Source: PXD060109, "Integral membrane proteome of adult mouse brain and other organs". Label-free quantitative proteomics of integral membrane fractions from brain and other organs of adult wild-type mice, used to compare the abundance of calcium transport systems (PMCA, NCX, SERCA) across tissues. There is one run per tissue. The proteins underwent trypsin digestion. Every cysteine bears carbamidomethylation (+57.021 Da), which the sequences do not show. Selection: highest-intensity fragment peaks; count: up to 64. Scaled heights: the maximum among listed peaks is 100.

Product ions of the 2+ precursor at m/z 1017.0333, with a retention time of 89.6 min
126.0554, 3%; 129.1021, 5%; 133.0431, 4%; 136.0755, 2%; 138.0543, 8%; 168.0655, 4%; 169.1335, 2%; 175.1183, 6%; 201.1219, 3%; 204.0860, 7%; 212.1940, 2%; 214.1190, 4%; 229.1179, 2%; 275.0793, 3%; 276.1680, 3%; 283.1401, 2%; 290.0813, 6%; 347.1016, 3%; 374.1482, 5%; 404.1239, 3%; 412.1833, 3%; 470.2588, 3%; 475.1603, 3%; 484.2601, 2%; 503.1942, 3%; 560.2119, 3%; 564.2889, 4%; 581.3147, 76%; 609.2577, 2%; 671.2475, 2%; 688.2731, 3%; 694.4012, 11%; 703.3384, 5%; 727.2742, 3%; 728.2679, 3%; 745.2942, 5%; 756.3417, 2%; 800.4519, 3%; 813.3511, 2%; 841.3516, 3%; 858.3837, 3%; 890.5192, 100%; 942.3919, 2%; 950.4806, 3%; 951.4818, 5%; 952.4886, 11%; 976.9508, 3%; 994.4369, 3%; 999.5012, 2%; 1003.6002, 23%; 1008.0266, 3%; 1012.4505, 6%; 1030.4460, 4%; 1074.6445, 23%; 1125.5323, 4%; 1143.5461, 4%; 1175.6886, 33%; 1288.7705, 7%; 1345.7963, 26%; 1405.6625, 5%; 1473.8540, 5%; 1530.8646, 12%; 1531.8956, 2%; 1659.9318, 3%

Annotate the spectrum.
C(cam) immonium (133.0431) | y_1 (175.1183) | b_2 (214.1190) | int NC (275.0793) | y_2 (276.1680) | int CE (290.0813) | int CEG (347.1016) | b_3 (374.1482) | int NCE (404.1239) | int CEGQ (475.1603) | y_4 (484.2601) | b_4 (503.1942) | b_5 (560.2119) | y_5-NH3 (564.2889) | y_5 (581.3147) | b_6-NH3 (671.2475) | b_6 (688.2731) | y_6 (694.4012) | b_7-H2O (727.2742) | b_7-NH3 (728.2679) | b_7 (745.2942) | b_8-NH3 (841.3516) | b_8 (858.3837) | y_8 (890.5192) | b_9-NH3 (942.3919) | y_9 (1003.6002) | p-H2O 2+ (1008.0266) | b_10-H2O (1012.4505) | b_10 (1030.4460) | y_10 (1074.6445) | b_11-H2O (1125.5323) | b_11 (1143.5461) | y_11 (1175.6886) | y_12 (1288.7705) | y_13 (1345.7963) | y_14 (1473.8540) | y_15 (1530.8646) | y_16 (1659.9318)

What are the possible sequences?
VNCEGQGLTALPVIPAHTR, probability 0.99

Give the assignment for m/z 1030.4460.
The signal at m/z 1030.4460 is annotated b_10: the first 10 residues (VNCEGQGLTA), charge 1+.

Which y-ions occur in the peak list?
y1, y2, y4, y5, y6, y8, y9, y10, y11, y12, y13, y14, y15 and y16.